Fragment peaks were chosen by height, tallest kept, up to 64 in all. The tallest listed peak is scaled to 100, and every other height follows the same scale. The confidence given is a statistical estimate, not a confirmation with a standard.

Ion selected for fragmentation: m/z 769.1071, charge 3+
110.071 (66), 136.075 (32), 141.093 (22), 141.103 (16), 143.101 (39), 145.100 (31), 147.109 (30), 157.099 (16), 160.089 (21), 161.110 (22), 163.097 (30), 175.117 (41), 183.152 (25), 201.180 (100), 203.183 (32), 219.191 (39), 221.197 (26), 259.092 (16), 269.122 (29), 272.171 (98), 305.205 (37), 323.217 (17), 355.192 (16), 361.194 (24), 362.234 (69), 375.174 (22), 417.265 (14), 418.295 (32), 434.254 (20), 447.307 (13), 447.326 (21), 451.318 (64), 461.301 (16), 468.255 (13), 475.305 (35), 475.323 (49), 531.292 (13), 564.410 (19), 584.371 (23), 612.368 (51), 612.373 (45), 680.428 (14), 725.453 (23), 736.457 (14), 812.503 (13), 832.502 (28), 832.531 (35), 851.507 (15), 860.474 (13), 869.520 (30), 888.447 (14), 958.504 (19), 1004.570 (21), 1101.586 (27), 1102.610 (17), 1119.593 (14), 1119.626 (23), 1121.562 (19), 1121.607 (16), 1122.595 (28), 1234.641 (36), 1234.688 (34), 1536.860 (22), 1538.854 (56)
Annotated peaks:
mz,ion
362.234,b(1)
110.071,imm H
451.318,y(1)
475.323,b(2)
612.373,b(3)
832.531,y(5)
136.075,imm Y
869.520,b(6)
1101.586,b(8)-18
1119.626,b(8)
584.371,a(3)
725.453,b(4)
447.326,a(2)
564.410,y(2)
851.507,b(6)-18
812.503,b(5)
Shortlist:
  [iTRAQ8plex]-GIHLSGYSPLGSPGNLK[iTRAQ8plex] [very strong]
Monoisotopic mass: 2304.3051 Da
Bond coverage: 10 of 16
Observed mass: 2304.299 Da

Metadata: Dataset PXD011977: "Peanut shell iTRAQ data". organism=Arachis hypogaea. Sample details: run type: fraction series; material: shell; extract: high-pH reversed-phase peptide fraction; itraq channels: mixed treatment conditions. Digestion of the proteins employed trypsin. The experiment used TripleTOF 5600 as its mass spectrometer.